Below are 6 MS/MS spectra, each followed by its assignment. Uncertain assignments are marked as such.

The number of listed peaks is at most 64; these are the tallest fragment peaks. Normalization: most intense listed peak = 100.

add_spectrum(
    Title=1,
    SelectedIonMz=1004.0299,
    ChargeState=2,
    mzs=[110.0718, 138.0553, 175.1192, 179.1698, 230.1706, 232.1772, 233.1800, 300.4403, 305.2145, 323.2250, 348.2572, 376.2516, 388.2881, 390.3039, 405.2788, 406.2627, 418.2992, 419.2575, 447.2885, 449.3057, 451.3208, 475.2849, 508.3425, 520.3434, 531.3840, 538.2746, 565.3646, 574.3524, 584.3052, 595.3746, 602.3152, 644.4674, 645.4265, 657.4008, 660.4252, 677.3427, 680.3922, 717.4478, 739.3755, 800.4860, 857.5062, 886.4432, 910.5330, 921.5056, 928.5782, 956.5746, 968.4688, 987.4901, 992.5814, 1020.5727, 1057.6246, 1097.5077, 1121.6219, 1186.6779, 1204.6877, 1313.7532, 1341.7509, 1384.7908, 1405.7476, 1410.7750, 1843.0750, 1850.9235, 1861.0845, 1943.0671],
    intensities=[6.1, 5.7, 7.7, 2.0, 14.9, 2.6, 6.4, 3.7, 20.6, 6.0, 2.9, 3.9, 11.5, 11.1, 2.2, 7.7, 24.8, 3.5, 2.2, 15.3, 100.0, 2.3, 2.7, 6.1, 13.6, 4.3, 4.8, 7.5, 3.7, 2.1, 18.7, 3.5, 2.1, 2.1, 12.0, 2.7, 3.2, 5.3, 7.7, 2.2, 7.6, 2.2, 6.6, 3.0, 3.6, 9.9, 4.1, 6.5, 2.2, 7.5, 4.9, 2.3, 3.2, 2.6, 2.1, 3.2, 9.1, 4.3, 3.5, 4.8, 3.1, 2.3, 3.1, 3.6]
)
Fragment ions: 451.3208 = y1+, 418.2992 = b1+, 305.2145 = tag ion, 602.3152 = y2+, 531.3840 = b2+, 660.4252 = b3+, 390.3039 = a1+, 956.5746 = b7-CH4SO+, 1341.7509 = b10-CH4SO+, 739.3755 = y3+, 857.5062 = b6-CH4SO+, 1020.5727 = b7+, 987.4901 = y5+, 110.0718 = immonium H, 717.4478 = b4+, 1057.6246 = b8-CH4SO+, 584.3052 = y2-H2O+, 1405.7476 = b10+, 1121.6219 = b8+, 921.5056 = b6+, 886.4432 = y4+, 992.5814 = a7+, 800.4860 = b5-CH4SO+, 1204.6877 = b9-CH4SO+
Best candidate: [+304.2071]-ILEGM[+15.9949]GVTFHC[+47.9847]K[+304.2071]
Chance of being right: 40%

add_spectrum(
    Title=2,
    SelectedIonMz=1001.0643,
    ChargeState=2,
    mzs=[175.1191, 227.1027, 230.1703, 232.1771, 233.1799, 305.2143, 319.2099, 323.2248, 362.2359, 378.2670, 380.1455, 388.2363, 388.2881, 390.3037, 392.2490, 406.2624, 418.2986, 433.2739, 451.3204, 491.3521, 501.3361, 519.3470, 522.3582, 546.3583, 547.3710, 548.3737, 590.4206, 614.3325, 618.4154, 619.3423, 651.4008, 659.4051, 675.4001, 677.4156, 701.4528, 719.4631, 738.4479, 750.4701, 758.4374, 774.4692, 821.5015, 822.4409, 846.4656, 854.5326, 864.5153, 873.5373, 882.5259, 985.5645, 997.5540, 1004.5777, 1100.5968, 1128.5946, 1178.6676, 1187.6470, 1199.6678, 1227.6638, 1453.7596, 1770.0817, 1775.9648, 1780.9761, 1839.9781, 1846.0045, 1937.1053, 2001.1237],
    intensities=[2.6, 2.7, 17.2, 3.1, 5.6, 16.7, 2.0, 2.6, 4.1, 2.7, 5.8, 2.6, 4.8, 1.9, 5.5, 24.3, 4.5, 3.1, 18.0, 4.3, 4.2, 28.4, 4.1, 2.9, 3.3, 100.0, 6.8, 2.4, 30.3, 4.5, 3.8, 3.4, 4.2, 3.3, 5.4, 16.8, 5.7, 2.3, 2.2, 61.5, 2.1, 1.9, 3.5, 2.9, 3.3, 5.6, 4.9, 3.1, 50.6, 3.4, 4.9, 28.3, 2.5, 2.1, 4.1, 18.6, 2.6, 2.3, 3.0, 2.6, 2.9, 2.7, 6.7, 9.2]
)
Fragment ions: 451.3204 = y1+, 305.2143 = tag ion, 675.4001 = b4+, 362.2359 = b1+, 522.3582 = y2+, 651.4008 = y3+, 433.2739 = b2+, 985.5645 = b7-CH4SO+, 546.3583 = b3+, 750.4701 = y4+, 758.4374 = b5-CH4SO+, 1187.6470 = b9-CH4SO+, 821.5015 = y5+, 822.4409 = b5+
Best candidate: [TMTpro]-GALEM[Oxidation]VQMAVEAK[TMTpro]
Chance of being right: 90%
Formula: C74[13C]14H151N17[15N]4O26S2 | Protein match: Trafficking protein particle complex subunit 3 (TRAPPC3, O43617) | Protein positions: 137-149

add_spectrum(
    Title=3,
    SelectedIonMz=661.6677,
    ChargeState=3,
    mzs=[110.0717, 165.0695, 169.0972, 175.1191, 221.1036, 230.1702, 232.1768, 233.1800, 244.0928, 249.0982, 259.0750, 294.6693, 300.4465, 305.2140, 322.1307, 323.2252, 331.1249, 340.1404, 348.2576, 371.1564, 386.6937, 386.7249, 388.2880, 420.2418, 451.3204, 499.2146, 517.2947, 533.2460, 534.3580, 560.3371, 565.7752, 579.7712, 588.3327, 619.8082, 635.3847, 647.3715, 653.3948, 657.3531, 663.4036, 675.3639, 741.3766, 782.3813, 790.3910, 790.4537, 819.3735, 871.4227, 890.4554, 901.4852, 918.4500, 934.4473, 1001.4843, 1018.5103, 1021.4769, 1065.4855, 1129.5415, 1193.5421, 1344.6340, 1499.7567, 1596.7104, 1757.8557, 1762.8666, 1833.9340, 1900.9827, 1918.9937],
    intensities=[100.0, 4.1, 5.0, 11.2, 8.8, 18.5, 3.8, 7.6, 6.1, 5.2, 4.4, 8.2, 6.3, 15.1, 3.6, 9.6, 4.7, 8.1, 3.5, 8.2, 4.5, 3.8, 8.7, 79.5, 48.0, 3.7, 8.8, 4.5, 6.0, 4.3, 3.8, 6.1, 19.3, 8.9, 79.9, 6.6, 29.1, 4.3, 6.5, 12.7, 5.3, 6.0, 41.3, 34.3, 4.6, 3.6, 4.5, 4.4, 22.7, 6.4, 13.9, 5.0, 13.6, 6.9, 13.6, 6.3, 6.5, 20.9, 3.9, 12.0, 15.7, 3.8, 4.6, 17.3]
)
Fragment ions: 110.0717 = immonium H, 635.3847 = y2-H2O+, 420.2418 = b1+, 451.3204 = y1+, 790.3910 = b5+, 790.4537 = y3+, 653.3948 = y2+, 918.4500 = b6+, 1499.7567 = y10-CH4SO+, 588.3327 = b3+, 305.2140 = tag ion, 1001.4843 = b7-CH4SO+, 1129.5415 = b8-CH4SO+, 675.3639 = b4+, 517.2947 = b2+, 371.1564 = internal PASD, 340.1404 = internal HW[Oxidation], 1065.4855 = b7+, 647.3715 = a4+, 1193.5421 = b8+, 244.0928 = internal DQ, 782.3813 = y10++, 169.0972 = internal PA, 331.1249 = internal SDQ, 890.4554 = a6+, 901.4852 = y4-NH3+, 560.3371 = a3+, 657.3531 = b4-H2O+, 499.2146 = internal PASDQ
Best candidate: [TMTpro]-DPASDQM[Oxidation]QHW[Oxidation]K[TMTpro]
Chance of being right: 75%

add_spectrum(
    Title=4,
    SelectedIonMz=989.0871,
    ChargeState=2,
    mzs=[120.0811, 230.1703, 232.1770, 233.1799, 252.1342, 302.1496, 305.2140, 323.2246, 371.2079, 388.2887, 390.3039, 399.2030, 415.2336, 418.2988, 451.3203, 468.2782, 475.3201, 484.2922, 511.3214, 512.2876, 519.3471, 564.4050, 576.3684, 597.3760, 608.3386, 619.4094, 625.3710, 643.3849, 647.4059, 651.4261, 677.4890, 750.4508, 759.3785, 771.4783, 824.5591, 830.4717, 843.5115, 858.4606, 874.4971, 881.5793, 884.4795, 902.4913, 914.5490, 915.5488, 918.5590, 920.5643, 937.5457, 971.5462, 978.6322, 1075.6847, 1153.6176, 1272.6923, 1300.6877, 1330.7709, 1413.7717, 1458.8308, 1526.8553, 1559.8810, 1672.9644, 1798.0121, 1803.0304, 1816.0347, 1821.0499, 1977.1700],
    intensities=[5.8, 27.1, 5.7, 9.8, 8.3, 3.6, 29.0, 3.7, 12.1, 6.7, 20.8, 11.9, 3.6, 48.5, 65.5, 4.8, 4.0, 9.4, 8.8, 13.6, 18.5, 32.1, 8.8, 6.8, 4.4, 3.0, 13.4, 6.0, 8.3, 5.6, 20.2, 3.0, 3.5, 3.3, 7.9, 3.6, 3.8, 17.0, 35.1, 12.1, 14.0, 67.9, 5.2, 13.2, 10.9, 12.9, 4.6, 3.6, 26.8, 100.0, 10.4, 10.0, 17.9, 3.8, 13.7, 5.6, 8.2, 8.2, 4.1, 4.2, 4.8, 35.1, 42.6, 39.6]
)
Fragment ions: 1075.6847 = y7+, 902.4913 = b7+, 451.3203 = y1+, 418.2988 = b1+, 1977.1700 = p+, 874.4971 = a7+, 564.4050 = y2+, 305.2140 = tag ion, 978.6322 = y6+, 390.3039 = a1+, 677.4890 = y3+, 519.3471 = b2+, 1300.6877 = b11+, 884.4795 = b7-H2O+, 1413.7717 = b12+, 512.2876 = internal PPGFL, 625.3710 = internal PPGFLL, 881.5793 = y5+, 399.2030 = internal PPGF, 1153.6176 = b10+, 1272.6923 = a11+, 576.3684 = b3+, 252.1342 = internal PPG, 647.4059 = b4+, 1526.8553 = b13+, 1559.8810 = y13+, 824.5591 = y4+, 120.0811 = immonium F, 1458.8308 = y12+, 1330.7709 = y10+, 415.2336 = internal PGFL, 302.1496 = internal PGF, 619.4094 = a4+
Best candidate: [TMTpro]-LTGAD[Dehydrated]GTPPGFLLK[TMTpro]
Chance of being right: 80%
Other contenders: [TMTpro]-LTGADGT[Dehydrated]PPGFLLK[TMTpro] (5%)
Protein match: Mitochondrial 2-oxoglutarate/malate carrier protein (SLC25A11, Q02978) | Protein positions: 109-122

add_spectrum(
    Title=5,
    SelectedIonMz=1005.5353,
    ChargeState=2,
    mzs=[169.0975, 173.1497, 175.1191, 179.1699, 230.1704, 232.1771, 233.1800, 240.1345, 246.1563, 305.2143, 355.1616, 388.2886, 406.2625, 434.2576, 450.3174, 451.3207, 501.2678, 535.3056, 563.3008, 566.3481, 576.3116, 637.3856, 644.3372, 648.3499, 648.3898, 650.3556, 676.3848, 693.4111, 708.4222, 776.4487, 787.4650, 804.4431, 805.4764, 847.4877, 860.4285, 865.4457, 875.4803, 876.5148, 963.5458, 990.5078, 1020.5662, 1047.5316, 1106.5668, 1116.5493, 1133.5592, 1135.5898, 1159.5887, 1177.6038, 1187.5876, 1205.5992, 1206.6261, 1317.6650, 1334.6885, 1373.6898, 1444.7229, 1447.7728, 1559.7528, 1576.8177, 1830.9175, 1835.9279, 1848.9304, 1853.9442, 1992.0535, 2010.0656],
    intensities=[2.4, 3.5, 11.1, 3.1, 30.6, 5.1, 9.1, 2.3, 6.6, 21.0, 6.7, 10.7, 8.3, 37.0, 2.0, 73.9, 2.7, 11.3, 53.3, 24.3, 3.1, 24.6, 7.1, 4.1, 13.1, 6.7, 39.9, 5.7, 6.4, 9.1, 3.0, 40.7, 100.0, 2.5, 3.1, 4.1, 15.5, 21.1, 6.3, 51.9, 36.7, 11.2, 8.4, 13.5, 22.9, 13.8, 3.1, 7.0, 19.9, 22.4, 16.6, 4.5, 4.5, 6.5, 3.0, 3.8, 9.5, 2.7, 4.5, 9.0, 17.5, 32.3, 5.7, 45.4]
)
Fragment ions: 805.4764 = y5+, 451.3207 = y1+, 563.3008 = b2+, 990.5078 = b6+, 2010.0656 = p+, 804.4431 = b4+, 676.3848 = b3+, 434.2576 = b1+, 1020.5662 = y8+, 637.3856 = y3+, 566.3481 = y2+, 1205.5992 = b9+, 876.5148 = y6+, 305.2143 = tag ion, 1187.5876 = b9-H2O+, 1206.6261 = y10+, 875.4803 = b5+, 1135.5898 = y9+, 1116.5493 = b8-H2O+, 648.3898 = a3+, 535.3056 = a2+, 1047.5316 = b7+, 1559.7528 = b13+, 776.4487 = a4+, 406.2625 = a1+, 1177.6038 = a9+, 355.1616 = internal PAAD, 1373.6898 = b11+, 708.4222 = y4+, 963.5458 = y7+, 1334.6885 = y11+, 1317.6650 = y11-NH3+, 1447.7728 = y12+, 1444.7229 = b12+, 787.4650 = y5-H2O+, 1576.8177 = y13+, 847.4877 = a5+, 169.0975 = internal AP, 240.1345 = internal APA
Best candidate: [TMTpro]-EELQAN[Deamidated]GSAPAADK[TMTpro]
Chance of being right: 99%
Formula: C73[13C]14H142N18[15N]4O31 | Protein match: Myristoylated alanine-rich C-kinase substrate (MARCKS, P29966) | Protein positions: 56-69

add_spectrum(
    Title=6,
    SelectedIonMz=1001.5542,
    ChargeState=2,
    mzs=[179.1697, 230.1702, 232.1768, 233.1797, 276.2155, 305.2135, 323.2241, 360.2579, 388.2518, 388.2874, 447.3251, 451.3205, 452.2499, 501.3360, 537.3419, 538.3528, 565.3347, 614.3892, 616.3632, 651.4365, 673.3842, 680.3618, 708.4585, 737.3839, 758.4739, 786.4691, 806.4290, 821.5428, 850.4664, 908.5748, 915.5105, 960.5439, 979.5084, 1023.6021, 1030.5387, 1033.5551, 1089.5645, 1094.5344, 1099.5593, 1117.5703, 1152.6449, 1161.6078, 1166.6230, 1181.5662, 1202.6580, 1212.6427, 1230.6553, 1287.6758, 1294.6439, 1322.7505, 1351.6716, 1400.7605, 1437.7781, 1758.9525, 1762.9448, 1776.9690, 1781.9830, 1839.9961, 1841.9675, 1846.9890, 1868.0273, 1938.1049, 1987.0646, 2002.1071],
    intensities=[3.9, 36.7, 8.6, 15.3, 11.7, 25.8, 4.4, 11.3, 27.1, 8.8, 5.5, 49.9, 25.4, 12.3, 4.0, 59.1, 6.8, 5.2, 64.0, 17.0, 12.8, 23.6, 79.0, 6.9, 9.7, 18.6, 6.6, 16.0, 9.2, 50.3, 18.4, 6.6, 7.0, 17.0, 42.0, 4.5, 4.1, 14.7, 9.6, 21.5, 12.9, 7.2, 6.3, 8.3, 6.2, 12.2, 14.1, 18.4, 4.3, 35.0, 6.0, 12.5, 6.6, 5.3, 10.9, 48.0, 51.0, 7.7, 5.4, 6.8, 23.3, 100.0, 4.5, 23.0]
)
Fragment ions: 708.4585 = y4+, 616.3632 = b3-CH4SO+, 538.3528 = y2+, 908.5748 = y6+, 451.3205 = y1+, 1030.5387 = b7-CH4SO+, 1322.7505 = y10+, 305.2135 = tag ion, 452.2499 = b1+, 680.3618 = b3+, 2002.1071 = p+, 1117.5703 = b8-CH4SO+, 786.4691 = b5-CH4SO+, 915.5105 = b6-CH4SO+, 1287.6758 = b10-CH4SO+, 1023.6021 = y7+, 651.4365 = y3+, 821.5428 = y5+, 1094.5344 = b7+, 1230.6553 = b9-CH4SO+, 1152.6449 = y8+, 673.3842 = b4-CH4SO+, 1400.7605 = b11-CH4SO+, 501.3360 = b2-CH4SO+, 850.4664 = b5+, 1181.5662 = b8+, 979.5084 = b6+, 737.3839 = b4+, 565.3347 = b2+, 1437.7781 = y11+, 1351.6716 = b10+, 1294.6439 = b9+, 537.3419 = a2+
Best candidate: [TMTpro]-M[Oxidation]LN[Deamidated]GLEDSIGLSK[TMTpro]
Chance of being right: 99%
Formula: C74[13C]14H150N16[15N]4O29S | Protein match: Leucine-rich PPR motif-containing protein, mitochondrial (LRPPRC, P42704) | Protein positions: 1164-1176

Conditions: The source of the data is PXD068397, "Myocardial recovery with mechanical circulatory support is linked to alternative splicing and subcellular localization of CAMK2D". Source organism: Homo sapiens. The proteins underwent trypsin digestion. Note that the instrument was Q Exactive HF-X. Processing: isotope clusters collapsed and converted to charge 1; other peaks left as measured.